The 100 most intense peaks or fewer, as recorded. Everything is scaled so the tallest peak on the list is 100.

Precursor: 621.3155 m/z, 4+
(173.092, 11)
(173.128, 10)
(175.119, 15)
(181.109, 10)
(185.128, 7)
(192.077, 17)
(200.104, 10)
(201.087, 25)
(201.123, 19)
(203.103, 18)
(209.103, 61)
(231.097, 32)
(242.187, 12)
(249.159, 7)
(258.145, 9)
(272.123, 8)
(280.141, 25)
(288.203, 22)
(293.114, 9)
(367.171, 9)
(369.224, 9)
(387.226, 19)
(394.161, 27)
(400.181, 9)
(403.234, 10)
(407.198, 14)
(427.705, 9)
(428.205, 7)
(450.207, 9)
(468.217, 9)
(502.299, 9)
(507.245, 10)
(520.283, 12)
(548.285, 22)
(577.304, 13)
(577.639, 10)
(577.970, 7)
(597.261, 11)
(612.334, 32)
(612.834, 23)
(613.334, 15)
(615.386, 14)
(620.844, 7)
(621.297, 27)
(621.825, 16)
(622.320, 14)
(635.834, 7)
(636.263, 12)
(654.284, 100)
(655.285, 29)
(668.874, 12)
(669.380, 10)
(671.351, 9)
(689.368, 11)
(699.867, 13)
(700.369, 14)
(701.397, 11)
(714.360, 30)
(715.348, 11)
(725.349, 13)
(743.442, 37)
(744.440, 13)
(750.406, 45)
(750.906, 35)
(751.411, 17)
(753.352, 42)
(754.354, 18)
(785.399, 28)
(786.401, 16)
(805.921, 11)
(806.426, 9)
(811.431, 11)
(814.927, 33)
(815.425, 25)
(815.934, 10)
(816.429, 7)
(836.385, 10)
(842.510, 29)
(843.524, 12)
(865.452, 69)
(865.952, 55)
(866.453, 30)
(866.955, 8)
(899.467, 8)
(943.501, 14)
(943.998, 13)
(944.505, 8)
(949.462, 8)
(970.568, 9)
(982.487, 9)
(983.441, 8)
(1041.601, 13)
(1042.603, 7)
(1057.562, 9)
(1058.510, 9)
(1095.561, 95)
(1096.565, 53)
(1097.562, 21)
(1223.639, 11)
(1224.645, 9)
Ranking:
1. AHASTEGVTK(cm)FLNPSVAGHLMEK | 60%
Measured neutral mass: 2481.233 Da
Labelled peaks: 173.128 internal VT-CO, 181.109 a2, 201.123 internal VT, 203.103 internal TE-CO, 209.103 b2, 231.097 internal TE, 258.145 y2-H2O, 280.141 b3, 367.171 b4, 387.226 internal VTK(cm), 407.198 y3, 427.705 b9(2+), 428.205 b9(2+)+i, 450.207 b5-H2O, 468.217 b5, 520.283 y4, 577.304 y15(3+), 577.639 y15(3+)+i, 577.970 y15(3+)+2i, 597.261 b6, 654.284 b7, 655.285 b7+i, 714.360 y6, 725.349 a8, 753.352 b8, 754.354 b8+i, 785.399 y7, 786.401 y7+i, 805.921 y14-H2O(2+), 806.426 y14-H2O(2+)+i, 814.927 y14(2+), 815.425 y14(2+)+i, 815.934 y14(2+)+2i, 816.429 y14(2+)+3i, 836.385 b9-H2O, 865.452 y15(2+), 865.952 y15(2+)+i, 866.453 y15(2+)+2i, 866.955 y15(2+)+3i, 943.501 y17(2+), 943.998 y17(2+)+i, 944.505 y17(2+)+2i

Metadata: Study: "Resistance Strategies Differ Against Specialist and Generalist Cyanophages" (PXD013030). For digestion, trypsin was used. Instrument: Q Exactive (fragmentation by HCD).